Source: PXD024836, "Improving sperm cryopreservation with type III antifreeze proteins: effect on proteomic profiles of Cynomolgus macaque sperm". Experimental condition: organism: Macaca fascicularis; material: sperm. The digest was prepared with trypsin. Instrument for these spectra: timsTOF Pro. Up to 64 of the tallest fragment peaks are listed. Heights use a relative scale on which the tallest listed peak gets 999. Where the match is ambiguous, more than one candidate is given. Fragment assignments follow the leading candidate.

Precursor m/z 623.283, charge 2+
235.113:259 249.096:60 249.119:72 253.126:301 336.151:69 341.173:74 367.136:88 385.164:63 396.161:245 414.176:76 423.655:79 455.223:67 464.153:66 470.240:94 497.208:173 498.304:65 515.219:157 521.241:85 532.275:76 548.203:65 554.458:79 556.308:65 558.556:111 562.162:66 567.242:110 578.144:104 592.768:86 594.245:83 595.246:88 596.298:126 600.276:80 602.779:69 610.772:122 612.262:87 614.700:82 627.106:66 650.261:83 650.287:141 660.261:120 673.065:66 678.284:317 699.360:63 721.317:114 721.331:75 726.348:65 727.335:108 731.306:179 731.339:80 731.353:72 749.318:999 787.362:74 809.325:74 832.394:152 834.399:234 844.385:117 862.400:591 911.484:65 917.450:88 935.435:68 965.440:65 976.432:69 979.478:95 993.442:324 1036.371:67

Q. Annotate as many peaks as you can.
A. 253.126: y2 +PH; 731.353: y6; 832.394: y7 +T; 414.176: b3 +HEF; 515.219: b4 +T; 678.284: b5 +Y; 749.318: b6 +A; 862.400: b7 +L; 993.442: b8 +M; 249.096: b2-H2O; 396.161: b3-H2O; 497.208: b4-H2O; 731.306: b6-H2O; 844.385: b7-H2O; 650.287: a5; 965.440: a8; 249.119: int(FT); 336.151: int(TYA)

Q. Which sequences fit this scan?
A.
1. HEFTYALMPH (confidence 99%)

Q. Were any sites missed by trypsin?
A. Missed sites: 0.